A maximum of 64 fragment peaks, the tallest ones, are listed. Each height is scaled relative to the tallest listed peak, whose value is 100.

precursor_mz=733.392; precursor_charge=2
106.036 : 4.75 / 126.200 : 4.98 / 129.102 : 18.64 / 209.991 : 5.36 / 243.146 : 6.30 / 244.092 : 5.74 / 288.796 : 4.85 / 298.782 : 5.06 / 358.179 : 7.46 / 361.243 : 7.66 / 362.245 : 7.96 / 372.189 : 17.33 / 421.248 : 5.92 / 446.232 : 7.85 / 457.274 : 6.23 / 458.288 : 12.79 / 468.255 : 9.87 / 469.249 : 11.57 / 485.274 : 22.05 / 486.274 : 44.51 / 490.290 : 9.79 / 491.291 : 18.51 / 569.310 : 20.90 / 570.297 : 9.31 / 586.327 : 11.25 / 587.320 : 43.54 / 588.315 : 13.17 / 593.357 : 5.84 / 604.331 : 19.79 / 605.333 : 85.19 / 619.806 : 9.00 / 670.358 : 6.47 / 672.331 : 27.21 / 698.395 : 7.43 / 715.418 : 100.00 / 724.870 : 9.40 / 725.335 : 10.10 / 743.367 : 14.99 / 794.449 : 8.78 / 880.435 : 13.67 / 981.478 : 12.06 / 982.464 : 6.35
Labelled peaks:
446.232,y4
672.331,y6 +PE
743.367,y7 +A
372.189,y7++
880.435,y8 +H
981.478,y9 +T
619.806,y11++ +EK
794.449,b7
724.870,precursor-NH3++
Best match: KVEKTHAPEPSSR
ID confidence: 0.99
Lower-ranked matches: n/a
PTMs: none | Molecular formula: C62H104N20O21 | Calculated monoisotopic mass: 1464.7685 Da | Matched intensity: 18% | Bond coverage: 6 of 12 | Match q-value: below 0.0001 | Stretches of unproven order: K1-V2, E3-K4, P8-E9, P10-R13

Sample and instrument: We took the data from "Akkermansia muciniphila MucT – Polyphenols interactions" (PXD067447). Material from Akkermansia muciniphila ATCC BAA-835 was analysed. Conditions of this sample: strain: MucT (ATCC BAA-835); material: cells; medium: basal medium; treatment: vehicle control; time: 21 h. The peptides come from proteins digested with trypsin. The instrument in this experiment was Orbitrap Exploris 480; ions were fragmented by HCD.